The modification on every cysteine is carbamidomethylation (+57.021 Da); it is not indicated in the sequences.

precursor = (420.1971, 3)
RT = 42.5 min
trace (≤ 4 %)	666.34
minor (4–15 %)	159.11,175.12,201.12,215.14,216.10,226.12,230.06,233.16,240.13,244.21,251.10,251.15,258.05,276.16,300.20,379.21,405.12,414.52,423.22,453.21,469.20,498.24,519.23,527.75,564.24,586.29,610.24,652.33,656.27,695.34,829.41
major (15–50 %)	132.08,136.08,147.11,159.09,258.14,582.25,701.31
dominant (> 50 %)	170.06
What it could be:
1. WENKDYFEK	99%
Modified residues: none | Explained intensity: 41% | Backbone bonds with an ion: 6 of 8 | Observed mass: 1257.569 Da | Order not shown by the fragments: W1-N3
Explained peaks: 147.11 (y1); 276.16 (y2); 423.22 (y3); 586.29 (y4); 701.31 (y5); 829.41 (y6); 258.14 (y2-H2O); 527.75 (y8-H2O 2+); 656.27 (b5-NH3); 414.52 (prec-NH3 3+); 136.08 (imm(Y)); 159.09 (imm(W))

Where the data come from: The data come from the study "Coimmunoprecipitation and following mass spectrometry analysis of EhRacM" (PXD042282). Species of origin: Entamoeba histolytica HM-1:IMSS. Recorded for this sample: strain: HM-1:IMSS; material: trophozoites; genotype: empty vector (pEhEx-HA mock); treatment: DSP crosslinking; medium: BIS medium; extract: anti-HA co-immunoprecipitation eluate. Proteins were proteolysed with trypsin. MS used: Orbitrap Fusion Lumos.